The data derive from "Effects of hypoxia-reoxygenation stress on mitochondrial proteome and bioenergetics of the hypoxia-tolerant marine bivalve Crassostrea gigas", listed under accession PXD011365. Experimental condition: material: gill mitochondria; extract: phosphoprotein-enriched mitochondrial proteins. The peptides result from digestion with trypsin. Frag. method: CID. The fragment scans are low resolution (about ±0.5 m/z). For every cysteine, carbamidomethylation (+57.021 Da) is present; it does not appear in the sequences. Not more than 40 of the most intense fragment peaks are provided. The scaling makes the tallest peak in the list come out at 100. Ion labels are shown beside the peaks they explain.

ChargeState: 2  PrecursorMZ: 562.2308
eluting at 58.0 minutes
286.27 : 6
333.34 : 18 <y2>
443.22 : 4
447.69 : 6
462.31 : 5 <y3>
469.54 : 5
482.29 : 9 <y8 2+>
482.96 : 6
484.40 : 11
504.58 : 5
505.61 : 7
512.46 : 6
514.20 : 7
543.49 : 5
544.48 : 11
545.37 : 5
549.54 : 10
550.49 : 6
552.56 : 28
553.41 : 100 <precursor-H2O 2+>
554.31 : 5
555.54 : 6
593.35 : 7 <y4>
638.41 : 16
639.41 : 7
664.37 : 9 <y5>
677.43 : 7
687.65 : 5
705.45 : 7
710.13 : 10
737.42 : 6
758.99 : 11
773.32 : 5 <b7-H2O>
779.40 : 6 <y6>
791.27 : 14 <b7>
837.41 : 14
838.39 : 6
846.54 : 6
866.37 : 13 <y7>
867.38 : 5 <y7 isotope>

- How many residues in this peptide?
  A total of 9 residues.

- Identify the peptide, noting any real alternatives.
  - CPSDAMEWK 99%

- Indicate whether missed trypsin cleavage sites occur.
  No.

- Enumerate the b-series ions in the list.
  b7.

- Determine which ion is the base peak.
  m/z 553.41 = precursor-H2O 2+; the whole peptide after loss of water.

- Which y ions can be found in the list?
  y2, y3, y4, y5, y6, y7 and y8.